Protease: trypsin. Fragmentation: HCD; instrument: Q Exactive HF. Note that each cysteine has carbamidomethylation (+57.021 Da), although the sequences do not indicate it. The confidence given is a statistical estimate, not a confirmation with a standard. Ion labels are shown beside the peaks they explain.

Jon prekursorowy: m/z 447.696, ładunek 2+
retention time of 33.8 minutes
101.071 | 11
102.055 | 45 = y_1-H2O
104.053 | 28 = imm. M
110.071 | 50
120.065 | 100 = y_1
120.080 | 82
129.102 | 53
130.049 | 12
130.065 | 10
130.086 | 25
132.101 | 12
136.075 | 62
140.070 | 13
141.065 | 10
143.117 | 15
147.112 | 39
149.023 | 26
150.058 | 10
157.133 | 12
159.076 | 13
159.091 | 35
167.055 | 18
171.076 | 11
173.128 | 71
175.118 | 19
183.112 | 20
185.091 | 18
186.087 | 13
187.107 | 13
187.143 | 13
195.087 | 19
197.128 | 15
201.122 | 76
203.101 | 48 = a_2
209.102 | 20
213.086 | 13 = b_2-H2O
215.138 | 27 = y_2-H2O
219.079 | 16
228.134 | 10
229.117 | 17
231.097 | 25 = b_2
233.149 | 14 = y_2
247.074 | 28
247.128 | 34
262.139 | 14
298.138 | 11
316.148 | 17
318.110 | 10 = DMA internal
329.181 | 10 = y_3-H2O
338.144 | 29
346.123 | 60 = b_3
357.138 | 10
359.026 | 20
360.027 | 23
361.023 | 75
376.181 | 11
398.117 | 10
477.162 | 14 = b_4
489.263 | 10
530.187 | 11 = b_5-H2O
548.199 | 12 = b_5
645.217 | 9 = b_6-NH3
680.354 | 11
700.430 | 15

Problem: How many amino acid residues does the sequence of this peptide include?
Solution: Residues: 8.

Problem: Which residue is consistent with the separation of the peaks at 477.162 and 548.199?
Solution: Between the peaks lies a gap of 71.037, matching alanine (A), for which the residue mass is 71.037.

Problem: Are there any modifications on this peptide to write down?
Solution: No, none to report.

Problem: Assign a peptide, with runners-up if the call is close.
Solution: TEDMANLT (0.99)